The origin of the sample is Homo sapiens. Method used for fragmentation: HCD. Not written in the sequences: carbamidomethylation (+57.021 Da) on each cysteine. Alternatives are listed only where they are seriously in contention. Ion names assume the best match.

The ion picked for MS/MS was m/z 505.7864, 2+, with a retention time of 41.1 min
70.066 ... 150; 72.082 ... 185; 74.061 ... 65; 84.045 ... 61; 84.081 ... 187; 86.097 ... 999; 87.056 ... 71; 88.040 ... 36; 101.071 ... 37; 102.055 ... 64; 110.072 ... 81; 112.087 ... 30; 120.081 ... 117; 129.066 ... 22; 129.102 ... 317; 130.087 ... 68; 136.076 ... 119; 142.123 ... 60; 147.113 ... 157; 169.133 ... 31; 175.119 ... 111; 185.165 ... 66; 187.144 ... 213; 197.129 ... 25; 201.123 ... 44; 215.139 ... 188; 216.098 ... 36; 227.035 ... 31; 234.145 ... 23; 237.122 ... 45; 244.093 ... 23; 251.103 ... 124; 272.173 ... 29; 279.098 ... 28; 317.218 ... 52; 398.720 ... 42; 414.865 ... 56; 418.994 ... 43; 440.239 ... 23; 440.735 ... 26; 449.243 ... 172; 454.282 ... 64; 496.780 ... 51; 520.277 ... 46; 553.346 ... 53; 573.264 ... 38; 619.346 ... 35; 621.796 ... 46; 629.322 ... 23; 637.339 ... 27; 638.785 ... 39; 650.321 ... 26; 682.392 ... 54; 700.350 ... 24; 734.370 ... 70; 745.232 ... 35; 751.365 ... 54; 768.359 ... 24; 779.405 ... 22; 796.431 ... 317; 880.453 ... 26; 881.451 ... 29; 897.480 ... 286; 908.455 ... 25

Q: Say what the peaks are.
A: 147.113 (y1+); 317.218 (y3+); 454.282 (y4+); 553.346 (y5+); 682.392 (y6+); 796.431 (y7+); 398.720 (y7++); 897.480 (y8+); 449.243 (y8++); 215.139 (b2+); 129.102 (y1-H2O+); 130.087 (y1-NH3+); 779.405 (y7-NH3+); 880.453 (y8-NH3+); 440.239 (y8-H2O++); 197.129 (b2-H2O+); 187.144 (a2+); 496.780 (parent-H2O++); 216.098 (internal-TN); 244.093 (internal-NQ[Deamidated]); 72.082 (immonium V); 74.061 (immonium T); 84.081 (immonium K-NH3); 86.097 (immonium L/I); 87.056 (immonium N); 110.072 (immonium H); 881.451 (y8-NH3+ 13C)

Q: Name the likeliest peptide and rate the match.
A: ITNQ[Deamidated]VHGLK
P(correct): 0.99
Next best: nothing close